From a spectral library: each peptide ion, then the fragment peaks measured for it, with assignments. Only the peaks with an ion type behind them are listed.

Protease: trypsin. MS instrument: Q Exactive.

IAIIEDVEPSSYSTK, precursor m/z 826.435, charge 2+
> (86.1006,0.35) a1
> (136.0787,0.18) immonium Y
> (157.1362,0.06) a2
> (185.1339,1.00) b2
> (230.1546,0.06) y2-H2O
> (231.1366,0.06) y2-NH3
> (298.2147,0.33) b3
> (317.1880,0.12) y3-H2O
> (335.1900,0.08) y3
> (358.1684,0.30) int(IED)
> (498.2679,0.14) y4
> (751.3778,0.08) y7-H2O
> (769.3820,0.44) y7
> (880.4147,0.10) y8-H2O
> (898.4423,0.07) y8
> (997.4946,0.10) y9
Reliability: high, 99%